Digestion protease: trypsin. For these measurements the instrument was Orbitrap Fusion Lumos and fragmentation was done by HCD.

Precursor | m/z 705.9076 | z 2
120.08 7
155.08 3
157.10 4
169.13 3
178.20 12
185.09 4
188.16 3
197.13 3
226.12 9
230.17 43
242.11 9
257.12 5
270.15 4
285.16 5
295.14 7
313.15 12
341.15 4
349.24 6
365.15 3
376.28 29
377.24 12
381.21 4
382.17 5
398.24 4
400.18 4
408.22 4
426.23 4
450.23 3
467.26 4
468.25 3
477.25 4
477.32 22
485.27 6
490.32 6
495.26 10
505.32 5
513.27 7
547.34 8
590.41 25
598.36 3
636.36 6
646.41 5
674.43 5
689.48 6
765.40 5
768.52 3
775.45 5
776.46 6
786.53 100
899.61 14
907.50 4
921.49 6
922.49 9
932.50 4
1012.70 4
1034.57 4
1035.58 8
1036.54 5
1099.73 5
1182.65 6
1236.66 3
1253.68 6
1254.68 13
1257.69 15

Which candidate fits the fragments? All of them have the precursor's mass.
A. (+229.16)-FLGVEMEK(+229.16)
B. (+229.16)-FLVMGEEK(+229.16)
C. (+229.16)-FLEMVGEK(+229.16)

Answer: A ((+229.16)-FLGVEMEK(+229.16)).

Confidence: 99%
Ion assignments: 376.28 y1, 505.32 y2, 636.36 y3, 765.40 y4, 921.49 y6, 1034.57 y7, 377.24 b1, 490.32 b2, 547.34 b3, 646.41 b4, 775.45 b5, 349.24 a1, 120.08 F immonium, 230.17 whole tag